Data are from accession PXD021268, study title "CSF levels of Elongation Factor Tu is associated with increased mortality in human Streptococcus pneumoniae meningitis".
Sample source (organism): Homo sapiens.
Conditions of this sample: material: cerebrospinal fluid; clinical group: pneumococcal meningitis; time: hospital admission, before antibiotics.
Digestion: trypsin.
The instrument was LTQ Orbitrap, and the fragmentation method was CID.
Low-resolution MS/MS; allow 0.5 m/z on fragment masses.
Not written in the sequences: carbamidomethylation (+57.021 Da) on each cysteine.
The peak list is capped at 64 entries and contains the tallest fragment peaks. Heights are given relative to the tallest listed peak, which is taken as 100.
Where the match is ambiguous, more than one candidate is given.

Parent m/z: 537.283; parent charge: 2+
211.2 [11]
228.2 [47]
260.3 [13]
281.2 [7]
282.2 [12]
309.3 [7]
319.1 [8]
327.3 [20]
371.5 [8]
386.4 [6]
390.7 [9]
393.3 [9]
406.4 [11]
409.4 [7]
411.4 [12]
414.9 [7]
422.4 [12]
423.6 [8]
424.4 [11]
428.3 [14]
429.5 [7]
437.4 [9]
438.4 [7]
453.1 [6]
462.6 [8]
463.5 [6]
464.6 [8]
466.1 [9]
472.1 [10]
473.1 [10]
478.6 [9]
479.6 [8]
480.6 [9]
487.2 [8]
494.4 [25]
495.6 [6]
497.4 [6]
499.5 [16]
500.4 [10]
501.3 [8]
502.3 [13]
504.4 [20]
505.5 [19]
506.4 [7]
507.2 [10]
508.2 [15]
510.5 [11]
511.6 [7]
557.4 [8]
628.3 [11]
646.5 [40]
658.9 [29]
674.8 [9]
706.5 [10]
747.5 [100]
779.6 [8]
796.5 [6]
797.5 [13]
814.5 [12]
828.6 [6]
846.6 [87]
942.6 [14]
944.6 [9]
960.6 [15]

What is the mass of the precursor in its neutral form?
Mass (neutral) 1072.551 Da, computed as (m/z − 1.00728) × 2.

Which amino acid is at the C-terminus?
Leucine or isoleucine (L/I).

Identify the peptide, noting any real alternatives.
LNVTEQEKI
ID confidence: firm

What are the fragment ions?
m/z 211.2: b2-NH3
m/z 228.2: b2
m/z 260.3: y2
m/z 309.3: b3-H2O
m/z 327.3: b3
m/z 411.4: b4-NH3
m/z 414.9: y7-H2O++
m/z 428.3: b4
m/z 557.4: b5
m/z 646.5: y5
m/z 747.5: y6
m/z 796.5: b7-H2O
m/z 797.5: b7-NH3
m/z 814.5: b7
m/z 828.6: y7-H2O
m/z 846.6: y7
m/z 942.6: b8
m/z 960.6: y8

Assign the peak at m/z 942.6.
At m/z 942.6: b8, corresponding to the first 8 residues (LNVTEQEK), charge 1+.

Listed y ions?
y2, y5, y6, y7 and y8.